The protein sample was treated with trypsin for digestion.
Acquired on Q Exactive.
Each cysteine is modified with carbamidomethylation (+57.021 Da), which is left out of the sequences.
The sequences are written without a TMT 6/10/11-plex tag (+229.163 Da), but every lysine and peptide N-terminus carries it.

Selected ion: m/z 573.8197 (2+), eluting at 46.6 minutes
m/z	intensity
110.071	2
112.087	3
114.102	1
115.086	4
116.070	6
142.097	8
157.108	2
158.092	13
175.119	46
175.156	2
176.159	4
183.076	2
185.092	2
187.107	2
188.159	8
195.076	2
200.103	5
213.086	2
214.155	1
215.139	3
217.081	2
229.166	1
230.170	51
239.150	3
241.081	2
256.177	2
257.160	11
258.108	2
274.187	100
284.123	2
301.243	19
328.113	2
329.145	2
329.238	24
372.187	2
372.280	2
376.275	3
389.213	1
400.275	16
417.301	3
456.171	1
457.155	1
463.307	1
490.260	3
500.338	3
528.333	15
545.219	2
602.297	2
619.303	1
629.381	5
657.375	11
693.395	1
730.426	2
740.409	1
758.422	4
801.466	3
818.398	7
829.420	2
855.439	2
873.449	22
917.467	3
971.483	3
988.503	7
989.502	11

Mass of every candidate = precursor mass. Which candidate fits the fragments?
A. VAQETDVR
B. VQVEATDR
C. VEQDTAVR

Candidate A, VAQETDVR.

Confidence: secure
Annotated peaks:
- Imm-R-NH3, 112.087
- y1-H2O, 157.108
- y1-NH3, 158.092
- y1, 175.119
- int. AQ, 200.103
- int. TD, 217.081
- intact tag, 230.170
- y2-H2O, 256.177
- y2-NH3, 257.160
- int. QE, 258.108
- y2, 274.187
- a1, 301.243
- int. AQE, 329.145
- b1, 329.238
- y3-NH3, 372.187
- a2, 372.280
- y3, 389.213
- b2, 400.275
- y4, 490.260
- a3, 500.338
- b3, 528.333
- y5, 619.303
- a4, 629.381
- b4, 657.375
- a5, 730.426
- b5-H2O, 740.409
- b5, 758.422
- y7, 818.398
- b6-H2O, 855.439
- b6, 873.449